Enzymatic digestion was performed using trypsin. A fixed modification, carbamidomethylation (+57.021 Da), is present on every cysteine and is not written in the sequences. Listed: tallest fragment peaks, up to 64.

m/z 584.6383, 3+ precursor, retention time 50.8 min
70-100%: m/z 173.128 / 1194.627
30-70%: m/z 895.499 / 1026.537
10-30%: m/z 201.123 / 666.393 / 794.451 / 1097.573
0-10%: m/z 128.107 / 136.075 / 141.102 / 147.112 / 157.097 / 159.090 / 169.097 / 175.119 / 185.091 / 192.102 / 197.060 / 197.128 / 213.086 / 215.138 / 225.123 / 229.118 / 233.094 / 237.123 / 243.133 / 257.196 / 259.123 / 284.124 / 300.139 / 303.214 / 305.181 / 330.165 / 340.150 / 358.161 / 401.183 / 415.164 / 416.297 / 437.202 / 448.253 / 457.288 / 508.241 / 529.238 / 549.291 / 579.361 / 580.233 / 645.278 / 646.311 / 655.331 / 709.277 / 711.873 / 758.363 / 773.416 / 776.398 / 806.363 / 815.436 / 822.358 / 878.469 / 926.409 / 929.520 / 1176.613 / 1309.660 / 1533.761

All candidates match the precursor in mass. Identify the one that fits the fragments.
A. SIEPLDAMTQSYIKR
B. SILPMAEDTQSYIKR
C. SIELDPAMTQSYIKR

C fits best. Matched b and y ions per candidate: 16 for A, 10 for B and 18 for C.

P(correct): 99%
Assignments:
y1 175.12
y2 303.21
y3 416.30
y4 579.36
y5 666.39
y6 794.45
y7 895.50
y7^2+ 448.25
y8 1026.54
y9 1097.57
y9^2+ 549.29
y10 1194.63
y11 1309.66
y12^2+ 711.87
y13^2+ 776.40
b2 201.12
b3 330.17
b6 655.33
y7-17 878.47
y10-18 1176.61
y13-18 1533.76
a2 173.13
int PA-28 141.10
int PA 169.10
int DP-28 185.09
int DP 213.09
int IE-28 215.14
int IE-18 225.12
int LD 229.12
int MT 233.09
int IE 243.13
int DPA 284.12
int PAM 300.14
int ELD-18 340.15
int ELD 358.16
int PAMT 401.18
int DPAM 415.16
imm Y 136.08